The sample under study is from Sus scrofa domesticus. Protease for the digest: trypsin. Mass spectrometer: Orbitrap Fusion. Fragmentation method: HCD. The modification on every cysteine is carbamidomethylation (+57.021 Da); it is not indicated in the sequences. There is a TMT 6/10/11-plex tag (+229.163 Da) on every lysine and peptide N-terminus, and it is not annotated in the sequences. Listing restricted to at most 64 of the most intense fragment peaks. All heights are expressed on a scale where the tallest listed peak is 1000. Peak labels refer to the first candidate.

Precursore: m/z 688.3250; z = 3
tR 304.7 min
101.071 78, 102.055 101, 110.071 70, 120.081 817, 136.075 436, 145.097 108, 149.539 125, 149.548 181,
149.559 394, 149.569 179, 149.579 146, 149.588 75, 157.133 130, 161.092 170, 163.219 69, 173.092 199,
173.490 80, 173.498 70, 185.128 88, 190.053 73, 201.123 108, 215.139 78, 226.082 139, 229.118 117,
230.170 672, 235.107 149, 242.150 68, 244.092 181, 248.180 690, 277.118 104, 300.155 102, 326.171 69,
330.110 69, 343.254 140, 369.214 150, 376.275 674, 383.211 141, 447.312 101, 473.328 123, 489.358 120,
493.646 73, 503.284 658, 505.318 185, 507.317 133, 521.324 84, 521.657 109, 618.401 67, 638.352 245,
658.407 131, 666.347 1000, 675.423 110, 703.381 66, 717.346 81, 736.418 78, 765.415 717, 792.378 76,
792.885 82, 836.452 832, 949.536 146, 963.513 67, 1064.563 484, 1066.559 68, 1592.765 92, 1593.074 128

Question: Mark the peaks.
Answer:
- 666.347: b3
- 836.452: b5
- 120.081: immonium F
- 765.415: b4
- 230.170: cleaved tag
- 503.284: b2
- 1064.563: b7
- 136.075: immonium Y
- 638.352: a3
- 173.092: internal AT
- 244.092: internal EN
- 161.092: y2
- 949.536: b6
- 343.254: b1
- 226.082: internal EN-H2O
- 157.133: internal AL-CO
- 229.118: internal LD
- 201.123: internal LD-CO
- 145.097: internal AT-CO
- 277.118: internal FE
- 300.155: internal ALD
- 102.055: immonium E
- 185.128: internal AL

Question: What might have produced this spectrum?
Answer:
1. LCYVALDFENEM[+15.9949]ATAA: very strong

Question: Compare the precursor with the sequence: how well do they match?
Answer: Referenced to the computed m/z of 688.3269, the error is -2.8 ppm.

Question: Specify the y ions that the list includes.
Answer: y2.

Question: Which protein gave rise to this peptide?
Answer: Actin, alpha skeletal muscle (ACTA1, P68137), residues 218 to 233; number of other genes with the same peptide: 16.

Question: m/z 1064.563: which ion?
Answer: It is b7 at m/z 1064.563: the first 7 residues (LCYVALD), charge 1+.